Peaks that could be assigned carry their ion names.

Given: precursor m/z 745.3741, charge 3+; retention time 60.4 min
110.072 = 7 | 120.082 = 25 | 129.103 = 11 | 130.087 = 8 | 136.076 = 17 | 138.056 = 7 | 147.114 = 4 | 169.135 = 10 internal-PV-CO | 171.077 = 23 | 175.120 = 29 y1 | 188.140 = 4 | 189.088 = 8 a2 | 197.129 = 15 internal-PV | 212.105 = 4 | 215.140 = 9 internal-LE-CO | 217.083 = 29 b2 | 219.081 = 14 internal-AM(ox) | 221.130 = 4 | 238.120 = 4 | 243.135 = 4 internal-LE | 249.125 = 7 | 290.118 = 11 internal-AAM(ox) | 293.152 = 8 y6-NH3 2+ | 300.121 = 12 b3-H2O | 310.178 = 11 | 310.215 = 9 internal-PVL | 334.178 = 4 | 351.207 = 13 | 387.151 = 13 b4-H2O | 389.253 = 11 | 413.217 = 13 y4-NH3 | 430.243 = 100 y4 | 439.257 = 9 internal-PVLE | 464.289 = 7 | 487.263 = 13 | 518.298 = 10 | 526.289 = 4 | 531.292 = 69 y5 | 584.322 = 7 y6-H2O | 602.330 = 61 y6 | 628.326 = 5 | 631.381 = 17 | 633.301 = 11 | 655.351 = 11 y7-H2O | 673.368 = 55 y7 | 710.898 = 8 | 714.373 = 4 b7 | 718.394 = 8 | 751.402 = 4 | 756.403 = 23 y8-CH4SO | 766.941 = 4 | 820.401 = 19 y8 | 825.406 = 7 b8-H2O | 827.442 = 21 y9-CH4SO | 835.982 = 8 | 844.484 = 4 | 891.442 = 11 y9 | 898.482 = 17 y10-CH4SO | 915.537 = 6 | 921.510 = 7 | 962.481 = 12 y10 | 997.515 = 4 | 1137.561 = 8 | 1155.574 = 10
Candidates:
  TDTSPVLETAGTVAAM(ox)AATPSAR [0.90]
Modifications: oxidation on M16
Elemental formula: C92H156N26O36S
Calculated monoisotopic mass: 2233.0896 Da
Precursor mass error: +4.8 ppm
Share of listed intensity explained: 67%
Cleavages seen: 10 of 22
From protein: Pseudouridylate synthase TRUB1 (TRUB1, Q8WWH5)
Position in protein: 16-38
Species: Homo sapiens
Order taken from the database: T1-D2, T3-L7, E8-V13, P20-A22

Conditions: Taxon: Homo sapiens. Cleaved with trypsin. Peptides were fragmented with HCD.